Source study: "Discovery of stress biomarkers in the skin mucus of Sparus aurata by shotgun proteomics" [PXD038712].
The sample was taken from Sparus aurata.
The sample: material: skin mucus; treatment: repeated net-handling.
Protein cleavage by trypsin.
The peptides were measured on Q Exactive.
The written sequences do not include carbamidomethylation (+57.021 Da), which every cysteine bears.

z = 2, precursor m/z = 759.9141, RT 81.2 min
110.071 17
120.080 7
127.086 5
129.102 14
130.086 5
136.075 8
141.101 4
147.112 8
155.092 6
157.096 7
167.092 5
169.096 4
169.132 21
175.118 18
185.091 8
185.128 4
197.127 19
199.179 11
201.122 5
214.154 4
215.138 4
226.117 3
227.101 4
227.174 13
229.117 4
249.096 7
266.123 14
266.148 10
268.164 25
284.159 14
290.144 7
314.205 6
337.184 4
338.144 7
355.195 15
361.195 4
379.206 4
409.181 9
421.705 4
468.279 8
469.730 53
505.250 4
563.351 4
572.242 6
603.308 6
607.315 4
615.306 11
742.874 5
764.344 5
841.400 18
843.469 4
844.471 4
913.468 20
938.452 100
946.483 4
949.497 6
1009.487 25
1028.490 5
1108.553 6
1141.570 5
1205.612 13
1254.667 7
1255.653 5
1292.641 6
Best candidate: LLSPVAPPEPVEDR
Est. probability: 99%
Modifications: none
Molecular formula: C68H111N17O22
Cleavages seen: 9 of 13
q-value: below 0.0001
Protein: Ras GTPase-activating protein 1 (RASA1, A0A671YGU1)
Residues: 270-283
Organism: Sparus aurata
Precursor neutral mass: 1517.814 Da
Peak labels: 175.118 y1 | 290.144 y2 | 615.306 y5 | 841.400 y7 | 938.452 y8 | 469.730 y8 2+ | 1009.487 y9 | 505.250 y9 2+ | 1108.553 y10 | 1205.612 y11 | 603.308 y11 2+ | 1292.641 y12 | 227.174 b2 | 314.205 b3 | 563.351 b6-H2O | 199.179 a2 | 141.101 internal AP-CO | 157.096 internal SP-CO | 169.096 internal AP | 169.132 internal PV-CO | 185.091 internal SP | 197.127 internal PV | 201.122 internal LS | 227.101 internal PE | 229.117 internal VE | 266.148 internal APP | 268.164 internal PVA | 284.159 internal SPV | 355.195 internal SPVA